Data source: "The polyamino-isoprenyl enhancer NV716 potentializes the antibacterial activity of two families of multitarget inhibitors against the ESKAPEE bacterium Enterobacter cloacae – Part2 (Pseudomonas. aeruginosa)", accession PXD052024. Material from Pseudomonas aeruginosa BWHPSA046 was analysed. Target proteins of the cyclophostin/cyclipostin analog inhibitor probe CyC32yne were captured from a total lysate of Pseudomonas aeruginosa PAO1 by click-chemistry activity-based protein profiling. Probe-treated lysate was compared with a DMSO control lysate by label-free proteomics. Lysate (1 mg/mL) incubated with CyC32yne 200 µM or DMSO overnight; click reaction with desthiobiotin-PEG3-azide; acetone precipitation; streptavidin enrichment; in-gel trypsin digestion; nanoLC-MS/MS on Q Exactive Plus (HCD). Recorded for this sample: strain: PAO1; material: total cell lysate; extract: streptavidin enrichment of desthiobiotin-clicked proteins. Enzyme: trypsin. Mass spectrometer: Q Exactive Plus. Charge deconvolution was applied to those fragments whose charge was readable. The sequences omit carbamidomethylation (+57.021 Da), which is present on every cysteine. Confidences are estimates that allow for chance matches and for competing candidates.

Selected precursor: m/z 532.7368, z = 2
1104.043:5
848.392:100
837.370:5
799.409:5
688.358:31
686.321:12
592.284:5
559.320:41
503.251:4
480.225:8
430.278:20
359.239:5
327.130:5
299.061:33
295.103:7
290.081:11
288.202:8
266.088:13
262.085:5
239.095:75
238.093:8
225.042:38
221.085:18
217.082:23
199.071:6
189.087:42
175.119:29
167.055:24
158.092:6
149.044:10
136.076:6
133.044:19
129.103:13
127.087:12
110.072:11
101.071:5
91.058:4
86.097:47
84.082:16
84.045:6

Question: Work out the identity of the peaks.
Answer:
  848.392 y_7
  86.097 immonium L/I
  189.087 a_2
  559.320 y_5
  688.358 y_6
  175.119 y_1
  217.082 b_2
  430.278 y_4
  133.044 immonium C(cam)
  290.081 internal EC
  288.202 y_2
  199.071 b_2-H2O
  84.045 immonium E-H2O
  158.092 y_1-NH3
  359.239 y_3
  262.085 internal EC-CO

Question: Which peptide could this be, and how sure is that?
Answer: SECEEAAIR
Probability: 0.99

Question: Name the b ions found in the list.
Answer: b2.

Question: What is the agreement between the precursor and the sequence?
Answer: Calculation gives m/z 532.7375, hence an error of -1.3 ppm.

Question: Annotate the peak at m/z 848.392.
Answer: m/z 848.392 is identified as y_7, representing the last 7 residues (CEEAAIR), charge 1+.